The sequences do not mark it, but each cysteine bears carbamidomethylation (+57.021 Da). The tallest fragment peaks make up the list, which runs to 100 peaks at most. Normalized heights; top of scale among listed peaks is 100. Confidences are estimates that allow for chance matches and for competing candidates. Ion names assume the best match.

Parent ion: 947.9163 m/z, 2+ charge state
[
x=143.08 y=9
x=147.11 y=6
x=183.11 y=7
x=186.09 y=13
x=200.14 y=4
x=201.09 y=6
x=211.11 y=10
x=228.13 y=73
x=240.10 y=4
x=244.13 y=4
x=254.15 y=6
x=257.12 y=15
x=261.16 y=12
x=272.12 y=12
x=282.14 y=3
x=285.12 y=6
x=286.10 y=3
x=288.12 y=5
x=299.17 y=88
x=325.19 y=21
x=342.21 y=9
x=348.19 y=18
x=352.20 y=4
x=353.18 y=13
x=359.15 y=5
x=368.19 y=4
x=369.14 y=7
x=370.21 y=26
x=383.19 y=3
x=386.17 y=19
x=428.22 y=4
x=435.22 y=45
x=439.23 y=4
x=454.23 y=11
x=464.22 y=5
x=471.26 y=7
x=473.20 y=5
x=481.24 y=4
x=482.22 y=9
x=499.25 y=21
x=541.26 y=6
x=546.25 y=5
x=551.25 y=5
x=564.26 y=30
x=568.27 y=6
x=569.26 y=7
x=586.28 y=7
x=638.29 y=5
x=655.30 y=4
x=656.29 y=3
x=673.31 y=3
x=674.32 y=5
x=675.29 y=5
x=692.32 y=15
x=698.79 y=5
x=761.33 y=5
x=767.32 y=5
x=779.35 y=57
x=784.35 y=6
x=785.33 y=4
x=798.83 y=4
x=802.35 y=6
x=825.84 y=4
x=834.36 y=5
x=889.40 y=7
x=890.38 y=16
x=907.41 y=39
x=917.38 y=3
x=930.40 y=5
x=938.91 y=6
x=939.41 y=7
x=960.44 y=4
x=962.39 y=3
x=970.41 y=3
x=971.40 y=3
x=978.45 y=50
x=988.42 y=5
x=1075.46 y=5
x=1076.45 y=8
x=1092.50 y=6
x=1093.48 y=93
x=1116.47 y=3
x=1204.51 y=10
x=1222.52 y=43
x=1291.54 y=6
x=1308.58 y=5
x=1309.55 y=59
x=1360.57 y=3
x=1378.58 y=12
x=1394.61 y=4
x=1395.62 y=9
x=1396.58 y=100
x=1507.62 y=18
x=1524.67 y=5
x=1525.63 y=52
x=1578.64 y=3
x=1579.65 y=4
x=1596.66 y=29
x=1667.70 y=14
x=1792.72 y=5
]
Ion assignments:
* 143.08 = internal-AA
* 147.11 = y1
* 186.09 = internal-NA
* 200.14 = a2
* 201.09 = internal-AE
* 211.11 = b2-NH3
* 228.13 = b2
* 244.13 = y2-NH3
* 257.12 = internal-NAA
* 261.16 = y2
* 272.12 = internal-AAE
* 282.14 = b3-NH3
* 288.12 = internal-AES
* 299.17 = b3
* 342.21 = a4
* 348.19 = y3
* 352.20 = b4-H2O
* 353.18 = b4-NH3
* 359.15 = internal-AAES
* 370.21 = b4
* 386.17 = internal-NAAE
* 435.22 = y4
* 471.26 = a5
* 473.20 = internal-QSQE
* 481.24 = b5-H2O
* 482.22 = b5-NH3
* 499.25 = b5
* 546.25 = y5-H2O
* 564.26 = y5
* 568.27 = b6-H2O
* 569.26 = b6-NH3
* 586.28 = b6
* 655.30 = b7-H2O
* 656.29 = b7-NH3
* 673.31 = b7
* 674.32 = y6-H2O
* 675.29 = y6-NH3
* 692.32 = y6
* 698.79 = y13++
* 779.35 = y7
* 784.35 = b8-H2O
* 785.33 = b8-NH3
* 798.83 = y15++
* 802.35 = b8
* 825.84 = y16-NH3++
* 834.36 = y16++
* 889.40 = y8-H2O
* 890.38 = y8-NH3
* 907.41 = y8
* 917.38 = b9
* 938.91 = prec-H2O++
* 939.41 = prec-NH3++
* 960.44 = y9-H2O
* 970.41 = b10-H2O
* 978.45 = y9
* 988.42 = b10
* 1075.46 = y10-H2O
* 1076.45 = y10-NH3
* 1093.48 = y10
* 1116.47 = b11
* 1204.51 = y11-H2O
* 1222.52 = y11
* 1291.54 = y12-H2O
* 1309.55 = y12
* 1378.58 = y13-H2O
* 1396.58 = y13
* 1507.62 = y14-H2O
* 1525.63 = y14
* 1578.64 = y15-H2O
* 1579.65 = y15-NH3
* 1596.66 = y15
* 1667.70 = y16
Match: LNAAESSEN(deam)AQSQESSNK
Chance of being right: 0.99
Modifications: deamidation on N9; Chemical formula: C73H119N23O36; Mass error: -0.4 ppm; Explained intensity: 89%; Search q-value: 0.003; Protein's organism: Nezara viridula; Residues whose order the peaks leave open: L1-N2

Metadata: The sample was obtained from Nezara viridula. Salivary glands from four mature females dissected, crushed and sonicated in extraction buffer; reduced, alkylated, cleaned up with a 2D Clean-Up Kit, digested in solution with trypsin; LC-MS/MS on Q Exactive Plus, positive ion mode. The protease used was trypsin. Spectra from Q Exactive Plus.